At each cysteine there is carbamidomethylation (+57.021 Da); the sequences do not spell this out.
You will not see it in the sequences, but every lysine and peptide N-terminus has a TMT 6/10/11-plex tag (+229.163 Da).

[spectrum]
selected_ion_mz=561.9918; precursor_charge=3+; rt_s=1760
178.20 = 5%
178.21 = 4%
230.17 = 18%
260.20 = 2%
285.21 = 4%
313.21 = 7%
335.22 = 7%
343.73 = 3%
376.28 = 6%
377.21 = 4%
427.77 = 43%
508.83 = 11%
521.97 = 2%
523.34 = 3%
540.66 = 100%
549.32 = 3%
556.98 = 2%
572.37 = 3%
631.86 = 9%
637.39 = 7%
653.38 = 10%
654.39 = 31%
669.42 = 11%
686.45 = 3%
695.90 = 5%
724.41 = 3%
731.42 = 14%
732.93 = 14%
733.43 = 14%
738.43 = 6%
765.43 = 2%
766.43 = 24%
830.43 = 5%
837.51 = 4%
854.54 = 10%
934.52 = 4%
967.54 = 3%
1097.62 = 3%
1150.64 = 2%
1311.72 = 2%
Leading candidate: M[+15.9949]PINEPAPGRK
P(correct): 99%
PTMs: oxidation on M1
Monoisotopic mass: 1682.9544 Da
Bond coverage: 5 of 10
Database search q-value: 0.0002
Protein match: 4-hydroxyphenylpyruvate dioxygenase (Hpd, P49429)
Measured neutral mass: 1682.954 Da
Peak identities: 376.28 (y_1) | 686.45 (y_4) | 343.73 (y_4 2+) | 854.54 (y_6) | 427.77 (y_6 2+) | 1097.62 (y_8) | 549.32 (y_8 2+) | 654.39 (y_10 2+) | 377.21 (b_1) | 830.43 (b_5) | 572.37 (y_3-NH3) | 669.42 (y_4-NH3) | 335.22 (y_4-NH3 2+) | 837.51 (y_6-NH3) | 523.34 (b_3-CH4SO) | 637.39 (b_4-CH4SO) | 766.43 (b_5-CH4SO) | 934.52 (b_7-CH4SO) | 540.66 (precursor-CH4SO 3+) | 230.17 (cleaved tag)

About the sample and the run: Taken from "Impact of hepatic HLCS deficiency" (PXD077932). The biological material was derived from Mus musculus. Recorded for this sample: run type: fraction series; material: liver; genotype: Hlcs floxed; time: 24 h fasted; tmt mix: eGFP-injected control and iCre-injected Hlcs liver knockout; fraction: 6. The sample was digested using trypsin. Fragment spectra were generated by HCD and measured on Orbitrap Fusion Lumos.